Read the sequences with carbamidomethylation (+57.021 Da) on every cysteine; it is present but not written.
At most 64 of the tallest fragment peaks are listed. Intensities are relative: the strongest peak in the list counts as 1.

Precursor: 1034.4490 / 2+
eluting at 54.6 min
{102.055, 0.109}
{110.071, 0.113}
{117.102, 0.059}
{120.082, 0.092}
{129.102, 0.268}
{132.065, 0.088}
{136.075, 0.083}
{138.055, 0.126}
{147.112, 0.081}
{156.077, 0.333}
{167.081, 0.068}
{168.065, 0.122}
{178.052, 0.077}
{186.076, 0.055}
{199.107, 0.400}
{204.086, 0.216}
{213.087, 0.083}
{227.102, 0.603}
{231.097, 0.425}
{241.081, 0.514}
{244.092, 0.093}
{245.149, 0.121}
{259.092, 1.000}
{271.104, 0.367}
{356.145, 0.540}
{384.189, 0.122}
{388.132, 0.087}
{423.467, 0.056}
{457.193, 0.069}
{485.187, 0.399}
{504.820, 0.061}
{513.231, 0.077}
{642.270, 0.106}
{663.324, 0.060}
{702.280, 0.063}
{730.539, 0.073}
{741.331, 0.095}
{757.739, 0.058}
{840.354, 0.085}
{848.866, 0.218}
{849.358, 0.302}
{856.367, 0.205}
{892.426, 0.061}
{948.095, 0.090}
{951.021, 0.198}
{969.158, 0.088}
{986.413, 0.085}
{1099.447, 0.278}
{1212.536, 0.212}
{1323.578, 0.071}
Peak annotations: [(156.077, "y1 +H"), (271.104, "y2 +D"), (384.189, "y3 +I"), (513.231, "y4 +E"), (642.270, "y5 +E"), (741.331, "y6 +V"), (1099.447, "y9 +NED"), (848.866, "y14 2+"), (259.092, "b2 +EE"), (856.367, "b7"), (1212.536, "b10 +LNE"), (1323.578, "y11-H2O"), (840.354, "y14-NH3 2+"), (241.081, "b2-H2O"), (102.055, "a1"), (231.097, "a2"), (199.107, "int. PE-CO"), (227.102, "int. PE"), (244.092, "int. NE"), (356.145, "int. PEE"), (485.187, "int. PEEE"), (110.071, "imm H")]
Leading candidate: EEIPEEELNEDVEEIDH
ID confidence: high
Mods: none
Explained intensity: 69%
Bond coverage: 11 of 16
Source protein: Plasma membrane calcium-transporting ATPase 2 (ATP2B2, Q01814)
Location: 1102-1118
Species: Homo sapiens
Measured neutral mass: 2066.883 Da

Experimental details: Sample organism: Homo sapiens. Experimental condition: run type: fraction series; material: post-mortem brain tissue; clinical group: dementia; fraction: ERLIC fraction 23. Fragmentation mode: HCD.